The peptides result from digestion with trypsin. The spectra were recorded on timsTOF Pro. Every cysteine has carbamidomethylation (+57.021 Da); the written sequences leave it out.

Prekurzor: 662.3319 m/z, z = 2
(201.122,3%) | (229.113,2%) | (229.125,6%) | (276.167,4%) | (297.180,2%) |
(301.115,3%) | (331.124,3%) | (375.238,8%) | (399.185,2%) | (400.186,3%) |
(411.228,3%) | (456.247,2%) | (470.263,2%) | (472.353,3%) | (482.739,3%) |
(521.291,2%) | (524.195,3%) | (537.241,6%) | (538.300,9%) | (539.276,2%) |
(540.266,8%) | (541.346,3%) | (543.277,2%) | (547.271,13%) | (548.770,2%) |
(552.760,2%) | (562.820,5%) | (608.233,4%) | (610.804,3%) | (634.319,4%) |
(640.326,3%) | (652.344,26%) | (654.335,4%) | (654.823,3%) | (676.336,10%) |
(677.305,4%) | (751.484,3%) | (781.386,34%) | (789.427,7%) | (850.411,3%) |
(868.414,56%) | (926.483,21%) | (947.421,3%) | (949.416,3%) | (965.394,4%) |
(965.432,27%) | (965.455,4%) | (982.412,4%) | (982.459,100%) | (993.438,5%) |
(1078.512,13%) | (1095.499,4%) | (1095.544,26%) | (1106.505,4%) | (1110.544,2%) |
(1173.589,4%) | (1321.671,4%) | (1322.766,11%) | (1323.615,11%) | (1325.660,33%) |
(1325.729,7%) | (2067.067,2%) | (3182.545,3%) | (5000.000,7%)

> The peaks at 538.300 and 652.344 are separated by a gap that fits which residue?
It works out to 114.044, which fits asparagine (N) (residue mass 114.043).

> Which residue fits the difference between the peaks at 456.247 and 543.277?
Observed difference: 87.030. Matching residue: serine (S). Residue mass: 87.032.

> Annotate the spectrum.
y2 +TR 276.167; y3 +V 375.238; y4 +Y 538.300; y5 +N 652.344; y6 +E 781.386; y7 +S 868.414; y8 +N 982.459; y9 +L 1095.544; b4 456.247; b5 +S 543.277; b8 +ENY 949.416; y7-H2O 850.411; y8-NH3 965.432; y9-NH3 1078.512; y9-H2O++ 539.276; a2 201.122; int NSE 331.124

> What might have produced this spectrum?
DLLNSENYVTR
Confidence in the match: almost certain

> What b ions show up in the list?
b4, b5 and b8.

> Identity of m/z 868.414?
The peak at m/z 868.414 is assigned to y7, which represents the last 7 residues (SENYVTR), charge 1+.

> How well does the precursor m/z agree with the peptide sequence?
Calculated m/z 662.3306 implies an error of +2.0 ppm.